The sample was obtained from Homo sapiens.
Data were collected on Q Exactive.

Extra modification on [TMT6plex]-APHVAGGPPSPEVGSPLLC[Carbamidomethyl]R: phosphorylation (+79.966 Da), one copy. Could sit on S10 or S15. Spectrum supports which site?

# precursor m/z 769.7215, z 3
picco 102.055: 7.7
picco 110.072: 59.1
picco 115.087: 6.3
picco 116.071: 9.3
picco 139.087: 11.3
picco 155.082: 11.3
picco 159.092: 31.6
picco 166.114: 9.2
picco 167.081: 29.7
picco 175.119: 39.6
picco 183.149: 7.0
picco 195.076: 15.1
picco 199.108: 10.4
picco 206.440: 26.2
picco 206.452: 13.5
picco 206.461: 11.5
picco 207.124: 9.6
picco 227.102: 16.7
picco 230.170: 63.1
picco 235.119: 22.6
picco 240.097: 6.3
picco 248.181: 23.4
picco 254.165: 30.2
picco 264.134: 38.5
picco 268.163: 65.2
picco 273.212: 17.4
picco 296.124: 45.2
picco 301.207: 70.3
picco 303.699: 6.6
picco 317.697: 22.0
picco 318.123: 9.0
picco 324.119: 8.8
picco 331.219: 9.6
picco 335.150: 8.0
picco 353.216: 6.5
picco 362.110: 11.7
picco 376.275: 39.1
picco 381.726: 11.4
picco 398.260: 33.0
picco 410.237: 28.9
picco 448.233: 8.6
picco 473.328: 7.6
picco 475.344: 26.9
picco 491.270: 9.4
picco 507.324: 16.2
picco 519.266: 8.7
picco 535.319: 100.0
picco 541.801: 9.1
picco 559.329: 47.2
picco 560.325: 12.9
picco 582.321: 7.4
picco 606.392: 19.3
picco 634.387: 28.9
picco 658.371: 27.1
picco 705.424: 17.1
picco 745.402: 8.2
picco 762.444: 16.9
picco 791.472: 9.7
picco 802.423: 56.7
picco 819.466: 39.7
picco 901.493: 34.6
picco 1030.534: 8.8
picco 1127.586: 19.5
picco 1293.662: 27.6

Supporting ion data: y7+ at 802.423, y8+ at 901.493 and y10+ at 1127.586. Fit: S10, not S15. S10 bears the modification, and the peptide is [TMT6plex]-APHVAGGPPS[Phospho]PEVGSPLLC[Carbamidomethyl]R.

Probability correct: 99%
Peak identities:
535.319	b3+
301.207	b1+
268.163	b3++
230.170	intact tag
110.072	imm. H
802.423	y7+
819.466	b7+
175.119	y1+
901.493	y8+
398.260	b2+
410.237	b7++
634.387	b4+
1293.662	y12-H3PO4+
658.371	y5+
235.119	internal PH
317.697	b4++
1127.586	y10+
606.392	a4+
273.212	a1+
705.424	b5+
762.444	b6+
227.102	internal PE
507.324	a3+
362.110	internal PPS[Phospho]
381.726	b6++
155.082	internal GP
199.108	internal PE-CO
791.472	a7+
207.124	internal PH-CO
541.801	b10-H3PO4++
318.123	y2-NH3+
1030.534	y9+
519.266	internal PHVAGG
448.233	y3+
745.402	y6+
335.150	y2+
102.055	imm. E
353.216	b5++